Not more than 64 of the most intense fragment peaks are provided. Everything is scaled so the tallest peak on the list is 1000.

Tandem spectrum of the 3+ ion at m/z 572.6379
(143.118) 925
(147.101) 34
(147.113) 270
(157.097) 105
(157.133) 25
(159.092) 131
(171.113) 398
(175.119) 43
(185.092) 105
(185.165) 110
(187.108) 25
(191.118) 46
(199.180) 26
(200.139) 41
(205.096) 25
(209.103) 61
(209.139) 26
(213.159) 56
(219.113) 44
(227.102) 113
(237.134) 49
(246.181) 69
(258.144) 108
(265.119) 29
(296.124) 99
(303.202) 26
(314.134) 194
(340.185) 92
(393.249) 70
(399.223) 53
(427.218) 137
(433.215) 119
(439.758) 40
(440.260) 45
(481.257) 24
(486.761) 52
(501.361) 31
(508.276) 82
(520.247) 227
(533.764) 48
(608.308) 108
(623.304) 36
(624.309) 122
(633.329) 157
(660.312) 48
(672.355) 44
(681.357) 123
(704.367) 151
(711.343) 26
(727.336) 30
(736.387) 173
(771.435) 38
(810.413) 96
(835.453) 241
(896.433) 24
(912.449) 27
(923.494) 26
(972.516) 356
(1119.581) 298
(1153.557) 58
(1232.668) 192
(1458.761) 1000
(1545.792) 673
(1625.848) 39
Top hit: AVSPELFHVIDDFVK (confidence 99%)
PTMs: none
Calculated monoisotopic mass: 1714.8930 Da
Precursor error: -0.7 ppm
Share of listed intensity explained: 77%
Cleavages seen: 13 of 14
From protein: Endoribonuclease Dicer (Dicer1, Q8R418)
Location: 1754-1768
Measured neutral mass: 1714.892 Da
Stretches of unproven order: A1-V2
Annotation:
147.113	y1
246.181	y2
393.249	y3
508.276	y4
623.304	y5
736.387	y6
835.453	y7
972.516	y8
486.761	y8(2+)
1119.581	y9
1232.668	y10
681.357	y11(2+)
1458.761	y12
1545.792	y13
171.113	b2
258.144	b3
672.355	y11-18(2+)
143.118	a2
157.097	internal SP-28
185.092	internal SP
185.165	internal VI-28
187.108	internal VS
209.139	internal HV-28
213.159	internal VI
227.102	internal PE
237.134	internal HV
296.124	internal SPE-18
314.134	internal SPE
340.185	internal PEL
427.218	internal SPEL
624.309	internal PELFH

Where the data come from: Origin (species): Mus musculus. Desthiobiotinylated in vitro transcribed RNA probes on streptavidin beads incubated with differentiated CAD or N2a cell lysate; eluates TCA-precipitated, microwave-assisted trypsin digestion; nanoAcquity UPLC with Q Exactive, HCD; MaxQuant label-free. Conditions of this sample: material: RNA pull-down eluate from differentiated neuronal cell lysate; extract: desthiobiotinylated RNA affinity purification. The proteins underwent trypsin digestion. These spectra were measured on Q Exactive HF. The software merged each recognised isotope cluster into one peak at charge 1.